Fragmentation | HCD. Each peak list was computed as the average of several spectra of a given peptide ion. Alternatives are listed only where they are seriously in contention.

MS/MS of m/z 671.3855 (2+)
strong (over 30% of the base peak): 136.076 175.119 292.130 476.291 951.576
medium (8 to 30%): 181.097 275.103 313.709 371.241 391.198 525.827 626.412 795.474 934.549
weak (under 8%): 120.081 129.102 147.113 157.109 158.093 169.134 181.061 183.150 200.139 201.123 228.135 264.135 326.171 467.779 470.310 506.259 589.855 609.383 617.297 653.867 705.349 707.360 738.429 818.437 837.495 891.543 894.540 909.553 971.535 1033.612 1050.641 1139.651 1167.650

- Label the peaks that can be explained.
  175.119 = y1 +R, 371.241 = y3 +PV, 626.412 = y5 +VR, 313.709 = y5 2+, 951.576 = y8 +PVE, 476.291 = y8 2+, 1050.641 = y9 +V, 525.827 = y9 2+, 589.855 = y10 2+ +Q, 292.130 = b2 +YQ, 391.198 = b3 +V, 971.535 = b8, 1167.650 = b10 +PV, 157.109 = y1-H2O, 158.093 = y1-NH3, 609.383 = y5-NH3, 738.429 = y6-NH3, 837.495 = y7-NH3, 934.549 = y8-NH3, 467.779 = y8-NH3 2+, 1033.612 = y9-NH3, 275.103 = b2-NH3, 264.135 = a2, 1139.651 = a10, 200.139 = int(QV-CO), 228.135 = int(QV), 326.171 = int(PVE), 136.076 = imm(Y)

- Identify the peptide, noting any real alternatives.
  1. YQVPVEVRPVR	very strong